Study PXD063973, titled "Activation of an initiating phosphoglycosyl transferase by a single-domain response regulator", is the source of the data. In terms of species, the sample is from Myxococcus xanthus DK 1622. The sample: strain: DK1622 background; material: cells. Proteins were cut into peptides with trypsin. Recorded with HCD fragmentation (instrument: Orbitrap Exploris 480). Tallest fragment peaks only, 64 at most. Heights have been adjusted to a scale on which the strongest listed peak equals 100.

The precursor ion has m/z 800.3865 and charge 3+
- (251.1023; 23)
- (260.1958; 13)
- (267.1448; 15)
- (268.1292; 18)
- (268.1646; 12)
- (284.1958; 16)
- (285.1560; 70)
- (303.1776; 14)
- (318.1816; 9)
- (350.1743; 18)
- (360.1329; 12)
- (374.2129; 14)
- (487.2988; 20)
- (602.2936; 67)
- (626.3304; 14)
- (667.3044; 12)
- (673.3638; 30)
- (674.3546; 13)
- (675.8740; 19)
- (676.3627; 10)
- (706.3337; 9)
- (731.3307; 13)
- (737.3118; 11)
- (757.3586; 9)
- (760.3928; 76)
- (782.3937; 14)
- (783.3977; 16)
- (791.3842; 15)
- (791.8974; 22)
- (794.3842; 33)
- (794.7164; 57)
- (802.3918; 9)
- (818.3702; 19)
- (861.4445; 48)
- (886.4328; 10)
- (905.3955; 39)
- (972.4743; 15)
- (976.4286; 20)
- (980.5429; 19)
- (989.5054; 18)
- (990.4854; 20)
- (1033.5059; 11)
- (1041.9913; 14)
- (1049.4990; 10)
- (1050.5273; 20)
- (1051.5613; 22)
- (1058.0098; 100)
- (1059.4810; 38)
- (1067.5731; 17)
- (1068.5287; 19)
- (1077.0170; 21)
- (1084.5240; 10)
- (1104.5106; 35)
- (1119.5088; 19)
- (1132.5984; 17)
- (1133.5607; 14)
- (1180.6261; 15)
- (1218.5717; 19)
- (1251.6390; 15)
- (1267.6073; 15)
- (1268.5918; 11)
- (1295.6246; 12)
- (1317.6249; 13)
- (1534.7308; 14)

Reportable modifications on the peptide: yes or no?
Yes, the peptide has carbamidomethylation on C4.

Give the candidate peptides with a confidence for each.
FVAC(+57.02)QMKPAVYDQTSADIAAGR, firm

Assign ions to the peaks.
* 303.1776 = y_3
* 374.2129 = y_4
* 487.2988 = y_5
* 673.3638 = y_7
* 760.3928 = y_8
* 861.4445 = y_9
* 989.5054 = y_10
* 1104.5106 = y_11
* 1267.6073 = y_12
* 1534.7308 = y_15
* 1077.0170 = y_20^2
* 318.1816 = b_3
* 737.3118 = b_6
* 1033.5059 = b_9
* 1295.6246 = b_11
* 1084.5240 = b_20^2
* 972.4743 = y_10-17
* 794.3842 = precursor-18^3
* 794.7164 = precursor-17^3
* 268.1646 = internal-PAV
* 360.1329 = internal-AC(+57.02)Q

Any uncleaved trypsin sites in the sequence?
There are none.

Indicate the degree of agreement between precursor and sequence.
Using the theoretical m/z of 800.3876, one obtains an error of -1.4 ppm.

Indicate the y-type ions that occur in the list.
y3, y4, y5, y7, y8, y9, y10, y11, y12, y15 and y20.

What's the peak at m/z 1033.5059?
m/z 1033.5059 is labelled b_9, which refers to the first 9 residues (FVACQMKPA), charge 1+.